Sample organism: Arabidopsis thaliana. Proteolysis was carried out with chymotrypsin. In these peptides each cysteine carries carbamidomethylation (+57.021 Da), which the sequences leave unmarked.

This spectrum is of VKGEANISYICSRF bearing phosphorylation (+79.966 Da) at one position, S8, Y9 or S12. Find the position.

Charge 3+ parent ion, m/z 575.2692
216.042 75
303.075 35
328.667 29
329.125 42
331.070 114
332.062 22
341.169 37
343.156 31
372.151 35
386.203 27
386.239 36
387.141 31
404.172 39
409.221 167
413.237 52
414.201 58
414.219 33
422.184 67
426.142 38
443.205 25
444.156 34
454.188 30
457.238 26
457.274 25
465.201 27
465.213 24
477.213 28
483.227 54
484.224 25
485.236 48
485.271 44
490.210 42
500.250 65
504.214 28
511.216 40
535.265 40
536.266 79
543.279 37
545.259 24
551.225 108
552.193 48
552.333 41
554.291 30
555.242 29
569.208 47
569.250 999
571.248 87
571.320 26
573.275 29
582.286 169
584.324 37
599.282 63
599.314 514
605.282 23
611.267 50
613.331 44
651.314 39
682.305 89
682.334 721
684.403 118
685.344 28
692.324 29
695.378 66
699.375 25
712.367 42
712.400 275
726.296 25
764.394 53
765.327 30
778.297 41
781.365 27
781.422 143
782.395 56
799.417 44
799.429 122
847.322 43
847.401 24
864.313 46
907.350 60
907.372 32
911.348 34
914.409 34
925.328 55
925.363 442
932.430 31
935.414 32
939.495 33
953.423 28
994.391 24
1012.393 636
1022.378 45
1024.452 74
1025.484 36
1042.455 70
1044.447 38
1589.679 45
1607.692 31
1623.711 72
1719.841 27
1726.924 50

It sits on Y9: VKGEANISY(+79.97)ICSRF. Ion(s) b8 at 799.429 and y6 at 925.363: match for Y9, no match for S8. Fits Y9, not S12: y3 at 409.221, y4 at 569.250 and y5 at 682.334.

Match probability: 99%
Peak assignments: 216.042: immonium Y(ph), 303.075: int SY(+79.97)-CO, 331.070: int SY(+79.97), 372.151: int GEAN, 386.203: int KGEA, 404.172: int CSR, 409.221: y3, 426.142: int ISY(+79.97)-H2O, 444.156: int ISY(+79.97), 457.274: a5, 485.271: b5, 569.250: y4, 571.320: a6, 582.286: b6-NH3, 599.314: b6, 611.267: y9-H2O^2, 682.334: y5, 684.403: a7, 695.378: b7-NH3, 712.400: b7, 781.422: b8-H2O, 782.395: b8-NH3, 799.429: b8, 907.350: y6-H2O, 925.363: y6, 994.391: y7-H2O, 1012.393: y7, 1024.452: b9-H2O, 1042.455: b9, 1607.692: y13-NH3